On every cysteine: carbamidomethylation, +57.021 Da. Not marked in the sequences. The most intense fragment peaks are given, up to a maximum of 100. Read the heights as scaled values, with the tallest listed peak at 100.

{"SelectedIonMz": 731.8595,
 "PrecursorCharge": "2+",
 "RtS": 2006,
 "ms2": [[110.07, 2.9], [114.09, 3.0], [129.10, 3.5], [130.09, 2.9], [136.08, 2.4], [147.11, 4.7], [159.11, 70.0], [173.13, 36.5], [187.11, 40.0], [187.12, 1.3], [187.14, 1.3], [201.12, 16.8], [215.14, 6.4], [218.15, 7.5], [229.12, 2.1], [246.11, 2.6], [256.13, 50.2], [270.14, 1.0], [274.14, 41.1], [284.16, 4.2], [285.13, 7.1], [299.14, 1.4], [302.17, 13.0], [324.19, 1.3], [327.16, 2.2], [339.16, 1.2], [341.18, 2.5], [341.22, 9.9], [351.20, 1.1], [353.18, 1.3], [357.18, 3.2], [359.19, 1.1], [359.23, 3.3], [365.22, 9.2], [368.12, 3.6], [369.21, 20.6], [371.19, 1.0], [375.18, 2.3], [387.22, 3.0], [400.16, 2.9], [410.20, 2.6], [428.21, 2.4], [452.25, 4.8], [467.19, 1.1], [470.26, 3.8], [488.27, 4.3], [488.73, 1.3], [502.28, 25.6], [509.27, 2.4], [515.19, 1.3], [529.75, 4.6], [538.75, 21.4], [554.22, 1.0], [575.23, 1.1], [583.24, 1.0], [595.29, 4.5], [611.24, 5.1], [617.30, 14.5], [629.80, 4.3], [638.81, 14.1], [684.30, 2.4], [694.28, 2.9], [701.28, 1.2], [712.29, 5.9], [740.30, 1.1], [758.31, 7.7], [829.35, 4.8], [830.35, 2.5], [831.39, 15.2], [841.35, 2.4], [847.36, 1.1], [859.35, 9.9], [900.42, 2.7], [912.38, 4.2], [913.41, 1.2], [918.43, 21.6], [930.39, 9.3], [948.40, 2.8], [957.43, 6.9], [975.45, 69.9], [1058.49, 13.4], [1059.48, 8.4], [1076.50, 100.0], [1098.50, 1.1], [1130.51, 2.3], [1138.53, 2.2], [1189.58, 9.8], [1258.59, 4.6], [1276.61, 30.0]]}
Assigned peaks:
147.11: y1 +K
218.15: y2 +A
365.22: y3 +F
502.28: y4 +H
617.30: y5 +D
831.39: y7 +VD
918.43: y8 +S
975.45: y9 +G
1076.50: y10 +T
538.75: y10++
1189.58: y11 +I
595.29: y11++
1276.61: y12 +S
638.81: y12++
187.11: b2 +SV
274.14: b3 +S
387.22: b4 +I
488.27: b5 +T
1098.50: b11
129.10: y1-H2O
130.09: y1-NH3
201.12: y2-NH3
900.42: y8-H2O
957.43: y9-H2O
1058.49: y10-H2O
529.75: y10-H2O++
1258.59: y12-H2O
629.80: y12-H2O++
256.13: b3-H2O
369.21: b4-H2O
470.26: b5-H2O
159.11: a2
359.23: a4
187.14: IT-CO internal
215.14: IT internal
246.11: TGS internal
284.16: SIT-H2O internal
285.13: HF internal
302.17: SIT internal
359.19: SITG internal
368.12: DDH internal
400.16: DHF internal
467.19: VDDH internal
515.19: DDHF internal
110.07: imm. H
Matches: {"SVSITGSVDDHFAK": "99%"}
Mods: none
Calculated monoisotopic mass: 1461.7100 Da
Mass error: -3.8 ppm
Share of listed intensity explained: 80%
Bonds covered: 11 of 13
Source protein: Transcription cofactor vestigial-like protein 4 (VGLL4, Q14135)
Measured neutral mass: 1461.704 Da
Residues the ladder does not order: S1-V2, V8-D9

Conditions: The biological source of the sample is Homo sapiens. Fragmentation by HCD.